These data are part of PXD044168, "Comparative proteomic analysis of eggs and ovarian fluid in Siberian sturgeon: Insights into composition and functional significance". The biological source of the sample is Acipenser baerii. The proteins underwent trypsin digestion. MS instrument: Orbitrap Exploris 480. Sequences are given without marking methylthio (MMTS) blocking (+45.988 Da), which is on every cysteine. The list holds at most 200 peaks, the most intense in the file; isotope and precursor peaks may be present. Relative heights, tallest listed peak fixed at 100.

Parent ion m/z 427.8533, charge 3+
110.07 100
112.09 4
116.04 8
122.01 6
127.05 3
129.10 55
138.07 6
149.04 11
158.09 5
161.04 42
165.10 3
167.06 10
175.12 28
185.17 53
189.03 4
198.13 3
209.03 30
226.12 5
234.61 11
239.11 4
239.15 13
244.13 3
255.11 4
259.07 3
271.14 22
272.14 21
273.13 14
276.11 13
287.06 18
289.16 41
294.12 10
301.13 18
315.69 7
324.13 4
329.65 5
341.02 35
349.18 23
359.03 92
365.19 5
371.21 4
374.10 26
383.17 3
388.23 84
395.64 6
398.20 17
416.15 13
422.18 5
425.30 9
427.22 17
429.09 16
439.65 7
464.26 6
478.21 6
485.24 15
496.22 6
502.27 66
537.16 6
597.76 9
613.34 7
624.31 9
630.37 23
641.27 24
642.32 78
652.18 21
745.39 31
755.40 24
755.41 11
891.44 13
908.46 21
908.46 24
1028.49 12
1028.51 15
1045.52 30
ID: SCHYDKNVNR
Confidence in the match: 0.99
Modifications: only the fixed ones
Molecular formula: C51H80N18O17S2
Calculated monoisotopic mass: 1280.5390 Da
Matched intensity: 46%
Bond coverage: 9 of 9
Precursor neutral mass: 1280.538 Da
Order taken from the database: none
Matched peaks: 110.07 Imm-H, 112.09 Imm-R-NH3, 158.09 y1-NH3, 175.12 y1, 244.13 int DK, 259.07 int CH-CO, 272.14 y2-NH3, 273.13 int HY-CO, 287.06 int CH, 289.16 y2, 301.13 int HY, 315.69 y5²⁺, 349.18 y8³⁺, 371.21 y3-NH3, 374.10 b3, 388.23 y3, 485.24 y4-NH3, 502.27 y4, 537.16 b4, 597.76 y9²⁺, 613.34 y5-NH3, 630.37 y5, 652.18 b5, 745.39 y6, 891.44 y7-NH3, 908.46 y7, 1028.49 y8-NH3, 1045.52 y8